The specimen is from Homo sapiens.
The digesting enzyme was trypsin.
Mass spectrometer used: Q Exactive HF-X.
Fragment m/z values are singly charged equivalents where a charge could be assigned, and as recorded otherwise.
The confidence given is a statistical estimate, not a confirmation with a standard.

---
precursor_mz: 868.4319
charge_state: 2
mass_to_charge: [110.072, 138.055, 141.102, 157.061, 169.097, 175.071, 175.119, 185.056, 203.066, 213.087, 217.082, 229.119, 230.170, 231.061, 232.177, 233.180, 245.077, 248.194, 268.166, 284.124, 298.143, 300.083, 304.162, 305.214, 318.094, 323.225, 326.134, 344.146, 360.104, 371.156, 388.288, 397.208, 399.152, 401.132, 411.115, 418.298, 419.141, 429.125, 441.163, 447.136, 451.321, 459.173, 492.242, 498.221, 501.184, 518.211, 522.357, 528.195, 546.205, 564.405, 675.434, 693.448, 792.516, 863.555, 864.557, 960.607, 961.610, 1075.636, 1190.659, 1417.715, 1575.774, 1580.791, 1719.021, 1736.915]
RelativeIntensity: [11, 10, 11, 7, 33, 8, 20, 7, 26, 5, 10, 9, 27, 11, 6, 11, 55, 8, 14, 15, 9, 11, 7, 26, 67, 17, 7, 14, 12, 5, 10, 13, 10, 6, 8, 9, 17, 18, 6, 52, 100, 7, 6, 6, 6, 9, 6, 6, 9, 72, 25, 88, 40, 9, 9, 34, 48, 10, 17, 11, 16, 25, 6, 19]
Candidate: SDDEVDDPAVELK[TMTpro] 99%
Modifications: a TMTpro tag on K13
Chemical formula: C67[13C]7H119N15[15N]2O30
Monoisotopic mass: 1734.8484 Da
Mass error: +0.5 ppm
Bond coverage: 11 of 12
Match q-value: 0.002
Order not shown by the fragments: S1-D2
Fragment annotation:
| m/z | ion |
|---|---|
| 141.10 | internal-PA-CO |
| 169.10 | internal-PA |
| 175.07 | a2 |
| 185.06 | b2-H2O |
| 203.07 | b2 |
| 213.09 | internal-DP |
| 217.08 | internal-DE-CO |
| 229.12 | internal-EV |
| 231.06 | internal-DD |
| 245.08 | internal-DE |
| 268.17 | internal-PAV |
| 284.12 | internal-DPA |
| 300.08 | b3-H2O |
| 305.21 | whole tag |
| 318.09 | b3 |
| 326.13 | internal-DEV-H2O |
| 344.15 | internal-DEV |
| 360.10 | internal-DDE |
| 397.21 | internal-PAVE |
| 399.15 | internal-DDPA |
| 419.14 | a4 |
| 429.13 | b4-H2O |
| 447.14 | b4 |
| 451.32 | y1 |
| 459.17 | internal-DDEV |
| 518.21 | a5 |
| 528.20 | b5-H2O |
| 546.21 | b5 |
| 564.41 | y2 |
| 675.43 | y3-H2O |
| 693.45 | y3 |
| 792.52 | y4 |
| 863.56 | y5 |
| 864.56 | y5 isotope |
| 960.61 | y6 |
| 1075.64 | y7 |
| 1190.66 | y8 |